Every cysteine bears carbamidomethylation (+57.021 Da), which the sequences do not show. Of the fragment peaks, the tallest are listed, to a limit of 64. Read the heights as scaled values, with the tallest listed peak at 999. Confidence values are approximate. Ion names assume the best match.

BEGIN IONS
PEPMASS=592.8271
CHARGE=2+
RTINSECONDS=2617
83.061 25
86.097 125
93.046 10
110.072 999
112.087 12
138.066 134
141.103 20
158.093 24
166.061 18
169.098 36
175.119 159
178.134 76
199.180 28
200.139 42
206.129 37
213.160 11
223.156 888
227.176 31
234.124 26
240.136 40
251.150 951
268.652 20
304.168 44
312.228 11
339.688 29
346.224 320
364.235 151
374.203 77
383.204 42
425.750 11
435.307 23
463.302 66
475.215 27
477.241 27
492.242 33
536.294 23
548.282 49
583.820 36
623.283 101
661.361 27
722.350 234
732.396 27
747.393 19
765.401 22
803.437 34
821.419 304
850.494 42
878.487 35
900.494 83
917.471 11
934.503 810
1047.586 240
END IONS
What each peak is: 175.119 is y1 +R; 492.242 is y4 +TSE; 623.283 is y5 +M; 722.350 is y6 +V; 821.419 is y7 +V; 934.503 is y8 +L; 1047.586 is y9 +L; 251.150 is b2 +HL; 364.235 is b3 +L; 463.302 is b4 +V; 158.093 is y1-NH3; 475.215 is y4-NH3; 917.471 is y8-NH3; 346.224 is b3-H2O; 223.156 is a2; 435.307 is a4; 583.820 is parent-H2O++; 199.180 is int. LL-CO; 213.160 is int. LV; 227.176 is int. LL; 312.228 is int. LVV; 86.097 is imm. L/I; 110.072 is imm. H; 112.087 is imm. R-NH3
Proposed peptide: HLLVVMTSER - 99%
Modifications: none; Formula: C51H89N15O15S; Monoisotopic mass: 1183.6383 Da; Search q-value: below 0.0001; Protein: ATP synthase gamma chain (atpG, A1B8N9); Location: 79-88; Neutral mass: 1183.640 Da; Order not fixed by the main ion series: T7-E9
Likely also present: RIEHAASLPAALASAGSR (3+), giving 477.241 is y5; 536.294 is b4; 548.282 is y6; 661.361 is y7; 732.396 is y8; 765.401 is b7; 803.437 is y9; 878.487 is b8; 900.494 is y10

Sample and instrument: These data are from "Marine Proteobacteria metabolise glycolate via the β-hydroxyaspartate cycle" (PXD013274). In terms of species, the sample is from Paracoccus denitrificans PD1222. The sample: strain: PD1222; material: cells; time: mid-exponential phase; extract: SDS lysate, tryptic peptides (SP3). Enzymatic digestion was performed using trypsin. The instrument used was Q Exactive.